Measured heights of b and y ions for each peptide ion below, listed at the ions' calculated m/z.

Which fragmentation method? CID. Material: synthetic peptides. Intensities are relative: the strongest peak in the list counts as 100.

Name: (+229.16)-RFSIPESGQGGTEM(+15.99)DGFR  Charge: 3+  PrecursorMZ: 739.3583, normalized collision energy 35
367.2315,10 (b4++)
379.2088,70 (y3)
480.2792,40 (b6++)
552.3060,20 (b8++)
616.3353,60 (b9++)
620.3718,10 (b3)
641.2712,20 (y5)
644.8460,40 (b10++)
673.3568,20 (b11++)
693.7831,10 (y13++)
723.8806,40 (b12++)
788.4019,30 (b13++)
798.8516,10 (y15++)
871.3615,10 (y7)
919.4330,100 (b15++)
928.3829,20 (y8)
959.5512,20 (b6)
985.4044,40 (y9)
1021.4780,30 (b17++)

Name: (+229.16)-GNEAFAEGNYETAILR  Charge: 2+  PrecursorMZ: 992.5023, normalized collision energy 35
287.1917,4 (b1)
288.2030,3 (y2)
401.2346,28 (b2)
472.3242,9 (y4)
490.2640,4 (y8++)
530.2772,100 (b3)
573.3719,63 (y5)
583.2960,3 (y10++)
601.3143,85 (b4)
618.8146,10 (y11++)
692.3488,2 (y12++)
702.4145,11 (y6)
748.3827,91 (b5)
792.3887,10 (y14++)
819.4199,70 (b6)
849.4101,2 (y15++)
865.4778,14 (y7)
948.4624,98 (b7)
979.5208,9 (y8)
1005.4839,14 (b8)
1036.5422,84 (y9)
1119.5269,23 (b9)
1165.5848,28 (y10)
1236.6219,49 (y11)
1282.5901,10 (b10)
1383.6903,26 (y12)
1411.6327,16 (b11)
1454.7274,24 (y13)
1512.6804,5 (b12)
1583.7175,9 (b13)
1696.8016,2 (b14)
1697.8130,18 (y15)
1809.8856,8 (b15)

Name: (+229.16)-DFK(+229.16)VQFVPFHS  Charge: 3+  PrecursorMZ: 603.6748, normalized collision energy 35
243.1088,3 (y2)
345.1971,3 (b1)
474.7996,3 (b4++)
487.2299,8 (y4)
538.8289,10 (b5++)
586.2984,4 (y5)
612.3631,23 (b6++)
661.8973,100 (b7++)
710.4236,9 (b8++)
732.9137,2 (y10++)
733.3668,2 (y6)
783.9579,78 (b9++)

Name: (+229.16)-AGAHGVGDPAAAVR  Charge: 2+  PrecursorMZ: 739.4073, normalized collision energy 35
301.2073,1 (b1)
358.2288,2 (b2)
429.2659,4 (b3)
447.7352,1 (b8++)
531.7802,1 (b10++)
566.3248,6 (b4)
567.2987,6 (b11++)
584.3515,100 (y6)
602.8173,4 (b12++)
623.3463,2 (b5)
652.3514,1 (b13++)
722.4147,5 (b6)
756.3999,3 (y8)
779.4362,1 (b7)
855.4683,1 (y9)
894.4631,84 (b8)
912.4897,5 (y10)
1049.5487,4 (y11)
1177.6073,2 (y13)
1303.6956,2 (b13)

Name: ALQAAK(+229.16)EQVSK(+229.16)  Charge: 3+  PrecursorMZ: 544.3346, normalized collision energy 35
185.1284,1 (b2)
313.1870,6 (b3)
345.7210,1 (y4++)
376.2757,27 (y1)
384.2242,6 (b4)
406.7632,15 (b6++)
410.2423,3 (y5++)
455.2613,6 (b5)
463.3078,67 (y2)
471.2845,18 (b7++)
535.3138,28 (b8++)
562.3762,34 (y3)
584.8480,100 (b9++)
588.8713,11 (y6++)
624.3898,9 (y7++)
628.3640,12 (b10++)
659.9084,20 (y8++)
690.4348,8 (y4)
723.9377,4 (y9++)
812.5192,3 (b6)
819.4774,9 (y5)
941.5618,2 (b7)

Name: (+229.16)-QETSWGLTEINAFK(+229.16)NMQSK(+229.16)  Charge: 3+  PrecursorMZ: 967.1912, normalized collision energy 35
358.2288,11 (b1)
376.2757,16 (y1)
463.3078,15 (y2)
487.2714,23 (b2)
588.3190,16 (b3)
591.3663,15 (y3)
597.3575,12 (y6++)
670.8917,17 (y7++)
675.3511,19 (b4)
706.4102,27 (y8++)
722.4068,19 (y4)
763.4317,28 (y9++)
819.9737,41 (y10++)
836.4498,44 (y5)
861.4304,24 (b5)
884.4950,12 (y11++)
918.4518,43 (b6)
935.0189,100 (y12++)
991.5609,11 (y13++)
1020.0716,47 (y14++)
1031.5359,24 (b7)
1032.5619,44 (b14++)
1089.5834,27 (b15++)
1113.1113,25 (y15++)
1132.5836,15 (b8)
1155.1036,20 (b16++)
1156.6273,35 (y16++)
1193.7076,24 (y6)
1207.1511,20 (y17++)
1219.1329,13 (b17++)
1261.6262,24 (b9)
1262.6489,36 (b18++)
1271.6725,39 (y18++)
1340.7761,16 (y7)
1374.7102,27 (b10)
1411.8132,8 (y8)
1488.7532,7 (b11)
1525.8561,13 (y9)
1559.7903,5 (b12)
1638.9402,3 (y10)
1706.8588,3 (b13)
1767.9828,3 (y11)
1869.0304,1 (y12)

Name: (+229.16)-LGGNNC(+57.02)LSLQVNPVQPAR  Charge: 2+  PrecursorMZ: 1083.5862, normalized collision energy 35
343.2543,46 (b1)
400.2757,11 (b2)
457.2972,8 (b3)
471.2674,17 (y4)
504.7829,3 (y9++)
561.3250,2 (y10++)
570.3358,7 (y5)
571.3401,20 (b4)
661.3830,2 (y12++)
667.3886,100 (y6)
685.3831,22 (b5)
741.3983,3 (y13++)
781.4315,74 (y7)
798.4197,3 (y14++)
845.4137,34 (b6)
855.4412,4 (y15++)
880.4999,43 (y8)
883.9520,6 (y16++)
958.4977,53 (b7)
1008.5585,52 (y9)
1045.5298,57 (b8)
1121.6426,24 (y10)
1158.6139,31 (b9)
1208.6746,49 (y11)
1286.6725,40 (b10)
1321.7587,18 (y12)
1385.7408,46 (b11)
1481.7893,13 (y13)
1499.7838,62 (b12)
1595.8323,13 (y14)
1596.8365,28 (b13)
1695.9049,8 (b14)
1709.8751,5 (y15)
1766.8966,4 (y16)
1823.9181,29 (y17)
1921.0164,6 (b16)
1992.0535,5 (b17)

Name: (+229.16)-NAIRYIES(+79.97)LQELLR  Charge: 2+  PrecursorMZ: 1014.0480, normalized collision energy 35
288.2030,3 (y2)
344.2131,3 (b1)
401.2871,27 (y3)
415.2502,2 (b2)
469.7390,3 (y7++)
528.3343,12 (b3)
530.3297,26 (y4)
545.3163,3 (b7++)
658.3882,27 (y5)
672.3340,6 (y10++)
684.4354,34 (b4)
685.3575,13 (b9++)
749.3868,14 (b10++)
750.3845,10 (y11++)
771.4723,51 (y6)
806.9266,10 (y12++)
813.9081,14 (b11++)
842.4451,15 (y13++)
847.4988,21 (b5)
870.4502,31 (b12++)
926.9922,42 (b13++)
938.4707,67 (y7)
960.5828,56 (b6)
1067.5133,4 (y8)
1089.6254,100 (b7)
1180.5973,10 (y9)
1343.6606,15 (y10)
1369.7079,6 (b9)
1497.7664,17 (b10)
1499.7617,7 (y11)
1626.8090,19 (b11)
1683.8829,8 (y13)
1739.8931,3 (b12)
1852.9772,16 (b13)

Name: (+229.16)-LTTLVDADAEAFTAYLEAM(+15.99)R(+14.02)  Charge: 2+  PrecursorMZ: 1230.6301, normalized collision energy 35
343.2543,1 (b1)
407.2071,4 (y3)
444.3019,5 (b2)
536.2497,3 (y4)
545.3496,11 (b3)
649.3338,5 (y5)
658.4337,23 (b4)
757.5021,38 (b5)
759.3506,1 (y13++)
794.8692,1 (y14++)
812.3971,7 (y6)
852.3827,1 (y15++)
872.5291,100 (b6)
883.4342,6 (y7)
901.9169,3 (y16++)
943.5662,22 (b7)
984.4819,15 (y8)
1008.9828,39 (y18++)
1058.5931,75 (b8)
1059.5066,23 (y19++)
1129.6302,20 (b9)
1131.5503,15 (y9)
1202.5874,35 (y10)
1258.6729,28 (b10)
1329.7100,19 (b11)
1331.6300,13 (y11)
1402.6671,43 (y12)
1476.7783,12 (b12)
1517.6941,14 (y13)
1577.8260,7 (b13)
1588.7312,49 (y14)
1648.8632,7 (b14)
1703.7582,22 (y15)
1802.8265,12 (y16)
1811.9265,6 (b15)
1915.9106,4 (y17)
1925.0105,6 (b16)

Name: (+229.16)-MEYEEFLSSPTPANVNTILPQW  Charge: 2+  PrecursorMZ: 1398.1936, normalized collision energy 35
430.2085,43 (y3)
490.2533,2 (b2)
543.2925,63 (y4)
653.3166,4 (b3)
656.3766,20 (y5)
757.4243,5 (y6)
782.3592,11 (b4)
871.4672,20 (y7)
911.4018,15 (b5)
970.5356,17 (y8)
1058.4702,37 (b6)
1084.5786,16 (y9)
1155.6157,20 (y10)
1171.5543,58 (b7)
1252.6685,67 (y11)
1258.5863,63 (b8)
1345.6183,100 (b9)
1353.7162,24 (y12)
1442.6711,12 (b10)
1450.7689,76 (y13)
1537.8009,41 (y14)
1543.7188,41 (b11)
1624.8330,33 (y15)
1640.7715,7 (b12)
1711.8087,13 (b13)
1737.9170,12 (y16)
1825.8516,11 (b14)
1924.9200,15 (b15)

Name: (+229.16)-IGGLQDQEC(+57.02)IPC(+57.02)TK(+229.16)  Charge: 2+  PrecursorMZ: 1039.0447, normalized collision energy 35
343.2543,3 (b1)
376.2757,5 (y1)
400.2757,2 (b2)
457.2972,3 (b3)
477.3234,5 (y2)
570.3813,6 (b4)
637.3541,3 (y3)
698.4398,7 (b5)
734.4068,100 (y4)
813.4668,47 (b6)
847.4909,8 (y5)
867.9213,1 (y13++)
941.5254,6 (b7)
1007.5215,40 (y6)
1070.5680,11 (b8)
1136.5641,6 (y7)
1230.5986,19 (b9)
1264.6227,24 (y8)
1343.6826,48 (b10)
1379.6497,7 (y9)
1507.7083,3 (y10)
1600.7661,2 (b12)
1620.7922,1 (y11)
1677.8137,2 (y12)
1701.8137,2 (b13)
1734.8352,8 (y13)

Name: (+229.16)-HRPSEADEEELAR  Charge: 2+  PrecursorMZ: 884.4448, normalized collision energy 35
359.2401,8 (y3)
367.2291,3 (b1)
431.2010,3 (y7++)
488.2827,22 (y4)
511.7645,10 (b7++)
523.3303,14 (b2)
531.2409,3 (y9++)
617.3253,36 (y5)
623.2833,4 (y11++)
640.8071,17 (b9++)
701.3339,9 (y12++)
705.3284,25 (b10++)
707.4150,4 (b4)
746.3679,100 (y6)
761.8704,15 (b11++)
797.3890,20 (b12++)
836.4576,31 (b5)
907.4948,2 (b6)
932.4319,17 (y8)
1022.5217,79 (b7)
1061.4746,2 (y9)
1151.5642,11 (b8)
1245.5593,37 (y11)
1280.6068,23 (b9)
1409.6494,24 (b10)
1522.7335,2 (b11)
1593.7706,3 (b12)

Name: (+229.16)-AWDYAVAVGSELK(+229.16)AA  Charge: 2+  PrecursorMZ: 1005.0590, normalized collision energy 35
487.2866,5 (b2)
502.3029,2 (y8++)
518.3500,6 (y3)
537.8215,2 (y9++)
587.3557,2 (y10++)
602.3136,43 (b3)
622.8742,3 (y11++)
631.4340,9 (y4)
704.4059,3 (y12++)
760.4766,9 (y5)
761.9194,5 (y13++)
765.3769,18 (b4)
836.4140,30 (b5)
847.5087,14 (y6)
854.9590,10 (y14++)
904.5301,57 (y7)
925.0167,78 (b13++)
935.4824,38 (b6)
960.5352,100 (b14++)
1006.5195,4 (b7)
1074.6356,28 (y9)
1105.5880,20 (b8)
1162.6094,6 (b9)
1173.7041,14 (y10)
1244.7412,9 (y11)
1249.6415,4 (b10)
1378.6841,4 (b11)
1407.8044,31 (y12)
1491.7681,4 (b12)
1522.8314,5 (y13)
1708.9108,3 (y14)